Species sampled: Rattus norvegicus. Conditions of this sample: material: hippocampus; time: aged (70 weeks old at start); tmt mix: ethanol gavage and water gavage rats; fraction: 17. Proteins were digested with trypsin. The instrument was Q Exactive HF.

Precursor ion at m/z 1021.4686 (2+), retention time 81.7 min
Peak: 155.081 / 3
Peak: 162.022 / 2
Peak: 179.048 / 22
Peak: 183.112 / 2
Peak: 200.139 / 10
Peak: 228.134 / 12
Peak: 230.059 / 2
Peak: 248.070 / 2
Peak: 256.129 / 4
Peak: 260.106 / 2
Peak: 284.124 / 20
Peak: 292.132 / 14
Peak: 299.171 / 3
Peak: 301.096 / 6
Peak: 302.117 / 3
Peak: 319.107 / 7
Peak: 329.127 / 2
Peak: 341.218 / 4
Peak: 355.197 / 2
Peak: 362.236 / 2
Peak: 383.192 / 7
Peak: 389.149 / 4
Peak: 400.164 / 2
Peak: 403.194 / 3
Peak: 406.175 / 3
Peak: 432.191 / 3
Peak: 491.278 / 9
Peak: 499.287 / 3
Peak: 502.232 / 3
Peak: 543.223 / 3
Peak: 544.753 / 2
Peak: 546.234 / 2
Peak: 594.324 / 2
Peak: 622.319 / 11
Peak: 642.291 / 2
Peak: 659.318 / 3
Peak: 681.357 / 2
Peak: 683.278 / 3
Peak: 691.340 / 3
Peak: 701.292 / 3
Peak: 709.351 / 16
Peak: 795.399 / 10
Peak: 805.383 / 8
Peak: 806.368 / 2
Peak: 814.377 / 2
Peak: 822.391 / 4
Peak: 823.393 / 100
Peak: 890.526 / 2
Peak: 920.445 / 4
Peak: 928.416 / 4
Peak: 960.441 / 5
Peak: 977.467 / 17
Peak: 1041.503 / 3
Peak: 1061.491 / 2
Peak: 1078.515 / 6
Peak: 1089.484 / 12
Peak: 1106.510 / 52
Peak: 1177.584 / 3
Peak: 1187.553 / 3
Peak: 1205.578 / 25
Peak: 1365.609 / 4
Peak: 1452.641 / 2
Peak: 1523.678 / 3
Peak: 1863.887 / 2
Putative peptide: [TMTpro]-GEMSNPGEVC[Carbamidomethyl]SALNLC[Carbamidomethyl]
Confidence in the match: near certain, 99%
Runners-up: none close
Monoisotopic mass: 2040.9239 Da; Mass error: -0.6 ppm; Intensity explained: 89%; Backbone bonds with an ion: 15 of 15; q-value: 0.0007; From protein: Prosaposin (Psap, P10960); Neutral mass: 2040.923 Da; Cleavage: one end was not made by the enzyme
Annotation: y1 at 179.05; y2 at 292.13; y3 at 406.18; b1 at 362.24; b2 at 491.28; b3 at 622.32; b4 at 709.35; b5 at 823.39; b6 at 920.45; b7 at 977.47; b8 at 1106.51; b9 at 1205.58; b10 at 1365.61; b11 at 1452.64; b12 at 1523.68; b15 at 1863.89; y3-NH3 at 389.15; y4-NH3 at 502.23; y6-H2O at 659.32; b4-H2O at 691.34; b5-H2O at 805.38; b5-NH3 at 806.37; b7-NH3 at 960.44; b8-NH3 at 1089.48; a3 at 594.32; a4 at 681.36; a5 at 795.40; a8 at 1078.52; a9 at 1177.58; int(PG) at 155.08; int(LN-CO) at 200.14; int(LN) at 228.13; int(C[Carbamidomethyl]S-H2O) at 230.06; int(C[Carbamidomethyl]S) at 248.07; int(VC[Carbamidomethyl]) at 260.11; int(PGE) at 284.12; int(ALN) at 299.17; int(C[Carbamidomethyl]SA-H2O) at 301.10; int(C[Carbamidomethyl]SA) at 319.11; int(LNL) at 341.22; int(PGEV) at 383.19; int(C[Carbamidomethyl]SAL) at 432.19; int(PGEVC[Carbamidomethyl]) at 543.22